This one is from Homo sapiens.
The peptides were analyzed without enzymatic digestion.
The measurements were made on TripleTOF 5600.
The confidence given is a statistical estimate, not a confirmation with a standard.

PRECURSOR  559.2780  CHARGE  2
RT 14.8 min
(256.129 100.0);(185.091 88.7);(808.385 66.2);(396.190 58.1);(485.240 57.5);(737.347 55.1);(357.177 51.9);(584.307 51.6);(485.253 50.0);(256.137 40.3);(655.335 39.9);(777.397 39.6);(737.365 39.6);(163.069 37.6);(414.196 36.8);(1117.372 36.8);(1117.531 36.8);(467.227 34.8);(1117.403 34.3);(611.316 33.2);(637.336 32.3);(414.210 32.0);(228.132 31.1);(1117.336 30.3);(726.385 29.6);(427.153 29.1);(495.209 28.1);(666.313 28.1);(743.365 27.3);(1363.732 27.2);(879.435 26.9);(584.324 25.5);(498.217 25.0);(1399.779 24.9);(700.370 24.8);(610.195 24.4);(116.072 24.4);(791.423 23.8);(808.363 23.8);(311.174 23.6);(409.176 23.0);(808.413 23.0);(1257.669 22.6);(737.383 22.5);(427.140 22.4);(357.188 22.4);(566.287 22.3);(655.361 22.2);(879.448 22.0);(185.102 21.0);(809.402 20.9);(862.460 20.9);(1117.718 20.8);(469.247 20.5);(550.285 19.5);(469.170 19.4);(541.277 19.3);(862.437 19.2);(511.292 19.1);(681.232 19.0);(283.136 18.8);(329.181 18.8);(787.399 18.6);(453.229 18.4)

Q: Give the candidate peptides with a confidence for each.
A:
1. [Acetyl]-AAATGAVAASAASG (0.99)

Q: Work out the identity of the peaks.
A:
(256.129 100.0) b3;(185.091 88.7) b2;(808.385 66.2) none;(396.190 58.1) b5-18;(485.240 57.5) b6;(737.347 55.1) none;(357.177 51.9) b4;(584.307 51.6) b7;(485.253 50.0) none;(256.137 40.3) none;(655.335 39.9) b8;(777.397 39.6) none;(737.365 39.6) none;(163.069 37.6) y2;(414.196 36.8) b5;(1117.372 36.8) none;(1117.531 36.8) none;(467.227 34.8) b6-18;(1117.403 34.3) none;(611.316 33.2) none;(637.336 32.3) b8-18;(414.210 32.0) none;(228.132 31.1) a3;(1117.336 30.3) none;(726.385 29.6) b9;(427.153 29.1) none;(495.209 28.1) none;(666.313 28.1) none;(743.365 27.3) y10-18;(1363.732 27.2) none;(879.435 26.9) none;(584.324 25.5) none;(498.217 25.0) none;(1399.779 24.9) none;(700.370 24.8) none;(610.195 24.4) none;(116.072 24.4) none;(791.423 23.8) none;(808.363 23.8) none;(311.174 23.6) none;(409.176 23.0) none;(808.413 23.0) none;(1257.669 22.6) none;(737.383 22.5) none;(427.140 22.4) none;(357.188 22.4) none;(566.287 22.3) b7-18;(655.361 22.2) none;(879.448 22.0) none;(185.102 21.0) none;(809.402 20.9) none;(862.460 20.9) none;(1117.718 20.8) none;(469.247 20.5) none;(550.285 19.5) none;(469.170 19.4) none;(541.277 19.3) none;(862.437 19.2) y11;(511.292 19.1) none;(681.232 19.0) none;(283.136 18.8) none;(329.181 18.8) a4;(787.399 18.6) none;(453.229 18.4) none

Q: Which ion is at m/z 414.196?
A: The annotation at m/z 414.196 is b5, which stands for the first 5 residues (AAATG), charge 1+.